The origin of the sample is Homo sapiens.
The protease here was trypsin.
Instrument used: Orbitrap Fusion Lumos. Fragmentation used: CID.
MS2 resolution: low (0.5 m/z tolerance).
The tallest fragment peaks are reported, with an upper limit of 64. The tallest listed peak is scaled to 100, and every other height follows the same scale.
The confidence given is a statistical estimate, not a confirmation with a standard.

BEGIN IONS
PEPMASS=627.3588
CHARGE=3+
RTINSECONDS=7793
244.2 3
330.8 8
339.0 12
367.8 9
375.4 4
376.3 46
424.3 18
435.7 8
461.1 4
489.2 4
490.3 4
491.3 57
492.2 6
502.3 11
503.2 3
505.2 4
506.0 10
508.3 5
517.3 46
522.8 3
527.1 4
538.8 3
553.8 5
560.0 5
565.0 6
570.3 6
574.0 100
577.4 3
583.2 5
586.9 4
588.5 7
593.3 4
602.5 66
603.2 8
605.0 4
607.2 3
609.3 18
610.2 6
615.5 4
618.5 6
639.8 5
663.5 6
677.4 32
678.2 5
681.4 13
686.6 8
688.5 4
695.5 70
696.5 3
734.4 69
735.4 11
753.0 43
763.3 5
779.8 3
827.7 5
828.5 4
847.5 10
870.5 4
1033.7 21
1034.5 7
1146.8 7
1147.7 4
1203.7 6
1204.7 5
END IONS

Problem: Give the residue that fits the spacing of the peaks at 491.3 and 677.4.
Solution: Subtraction gives 186.1, which matches the residue mass of tryptophan (W) (186.1).

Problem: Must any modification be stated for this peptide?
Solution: Yes, a TMT 6/10/11-plex tag on K14.

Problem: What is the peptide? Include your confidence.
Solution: RPFGVSLLYIGWDK[TMT6plex]
Conf.: 0.99

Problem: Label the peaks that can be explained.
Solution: [(574.0, "b10++"), (695.5, "b12++"), (734.4, "y4"), (602.5, "b11++"), (491.3, "y2"), (517.3, "b9++"), (376.3, "y1"), (753.0, "b13++"), (677.4, "y3"), (1033.7, "b9"), (424.3, "y5++"), (339.0, "y3++"), (735.4, "y4 M+1"), (506.0, "y6++"), (847.5, "y5"), (367.8, "y4++"), (686.6, "b12-H2O++"), (435.7, "b8++"), (1034.5, "b9 M+1"), (1146.8, "b10"), (1203.7, "b11"), (492.2, "y2 M+1"), (508.3, "b9-H2O++"), (1204.7, "b11 M+1"), (870.5, "b8"), (1147.7, "b10 M+1")]